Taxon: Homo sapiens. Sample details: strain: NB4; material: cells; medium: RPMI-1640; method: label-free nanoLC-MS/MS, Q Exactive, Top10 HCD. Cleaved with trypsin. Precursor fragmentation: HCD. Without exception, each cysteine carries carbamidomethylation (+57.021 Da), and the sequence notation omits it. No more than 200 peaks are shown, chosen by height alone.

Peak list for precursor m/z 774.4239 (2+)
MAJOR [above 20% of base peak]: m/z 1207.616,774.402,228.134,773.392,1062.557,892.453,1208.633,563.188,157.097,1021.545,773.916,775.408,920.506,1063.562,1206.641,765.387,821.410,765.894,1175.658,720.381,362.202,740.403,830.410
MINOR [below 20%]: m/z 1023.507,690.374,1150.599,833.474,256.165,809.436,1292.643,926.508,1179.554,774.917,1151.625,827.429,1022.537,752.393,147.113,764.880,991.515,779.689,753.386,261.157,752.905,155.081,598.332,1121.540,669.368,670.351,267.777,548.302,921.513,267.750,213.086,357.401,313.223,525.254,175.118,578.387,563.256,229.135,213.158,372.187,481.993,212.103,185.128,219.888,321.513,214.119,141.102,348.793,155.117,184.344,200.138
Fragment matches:
147.11 y1
157.10 b2
200.14 a3
228.13 b3
229.14 b3 13C
261.16 y2
362.20 y3
548.30 y5
720.38 y7
833.47 y8
920.51 y9
921.51 y9 13C
1021.55 y10
1206.64 y12
Best match: GVAIGQTSLTASVTNK at M+1, 0.65 / GVAIGQ[Deamidated]TSLTASVTNK, 0.25
Either deamidation, or the instrument picked a heavier isotope.
Organism: Homo sapiens; Observed mass: 1546.833 Da (M+1 peak)